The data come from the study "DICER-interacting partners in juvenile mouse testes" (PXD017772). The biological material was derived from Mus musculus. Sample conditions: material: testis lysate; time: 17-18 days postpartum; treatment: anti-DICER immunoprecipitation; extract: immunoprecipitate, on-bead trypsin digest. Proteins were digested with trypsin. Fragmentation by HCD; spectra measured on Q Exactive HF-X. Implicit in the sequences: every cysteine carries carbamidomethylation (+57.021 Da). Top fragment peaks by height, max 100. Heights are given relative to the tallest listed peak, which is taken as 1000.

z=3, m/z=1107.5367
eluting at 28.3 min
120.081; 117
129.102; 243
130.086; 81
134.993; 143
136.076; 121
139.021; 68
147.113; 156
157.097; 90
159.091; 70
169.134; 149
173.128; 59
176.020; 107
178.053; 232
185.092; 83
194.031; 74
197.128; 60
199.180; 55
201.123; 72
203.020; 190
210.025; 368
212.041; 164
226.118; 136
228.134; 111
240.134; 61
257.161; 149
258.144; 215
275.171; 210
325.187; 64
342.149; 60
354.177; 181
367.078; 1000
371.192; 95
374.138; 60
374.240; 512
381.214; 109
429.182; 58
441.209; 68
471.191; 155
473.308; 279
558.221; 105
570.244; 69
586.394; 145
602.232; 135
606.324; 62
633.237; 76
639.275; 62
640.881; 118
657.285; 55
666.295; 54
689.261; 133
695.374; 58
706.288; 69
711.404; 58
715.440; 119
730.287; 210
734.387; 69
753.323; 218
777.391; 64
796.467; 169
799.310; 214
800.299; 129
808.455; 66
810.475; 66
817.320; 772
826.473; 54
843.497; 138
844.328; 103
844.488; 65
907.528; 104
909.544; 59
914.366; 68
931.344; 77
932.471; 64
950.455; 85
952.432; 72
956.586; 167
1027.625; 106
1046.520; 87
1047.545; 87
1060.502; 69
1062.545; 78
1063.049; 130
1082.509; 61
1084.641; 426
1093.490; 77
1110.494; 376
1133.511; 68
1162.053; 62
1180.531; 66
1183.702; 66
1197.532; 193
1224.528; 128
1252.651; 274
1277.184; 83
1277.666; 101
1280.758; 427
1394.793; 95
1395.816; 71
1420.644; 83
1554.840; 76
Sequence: SPPM(+15.99)EMQPPVSPQQSECNPVGALQELVVQK
How sure: 95%
PTMs: oxidation on M4
Calculated mass: 3319.5887 Da
Bond coverage: 22 of 29
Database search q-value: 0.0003
Protein match: RISC-loading complex subunit TARBP2 (Tarbp2, P97473)
Organism: Mus musculus
Observed mass: 3319.588 Da
Fragment assignments: 129.102 = y1-H2O, 130.086 = y1-NH3, 147.113 = y1, 157.097 = a2, 169.134 = int PV-CO, 185.092 = b2, 197.128 = int PV, 226.118 = int QP, 228.134 = int VQ, 257.161 = y2-H2O, 258.144 = y2-NH3, 275.171 = y2, 325.187 = int PVGA, 342.149 = int PPM(+15.99), 354.177 = int PQQ, 371.192 = int LQE, 374.138 = int PM(+15.99)E, 374.240 = y3, 381.214 = int PPVS, 429.182 = b4, 441.209 = int SPQQ, 471.191 = int PPM(+15.99)E, 473.308 = y4, 558.221 = b5, 586.394 = y5, 602.232 = int PPM(+15.99)EM, 606.324 = int PPVSPQ, 633.237 = int PM(+15.99)EMQ, 640.881 = y12²⁺, 689.261 = b6, 715.440 = y6, 730.287 = int PPM(+15.99)EMQ, 753.323 = b7-CH4SO, 799.310 = b7-H2O, 800.299 = b7-NH3, 817.320 = b7, 826.473 = y7-NH3, 843.497 = y7, 914.366 = b8, 956.586 = y8, 1027.625 = y9, 1062.545 = y19²⁺, 1063.049 = y19²⁺ iso1, 1082.509 = a10, 1084.641 = y10, 1093.490 = b10-NH3, 1110.494 = b10, 1183.702 = y11, 1197.532 = b11, 1252.651 = y23²⁺, 1280.758 = y12, 1394.793 = y13, 1554.840 = y14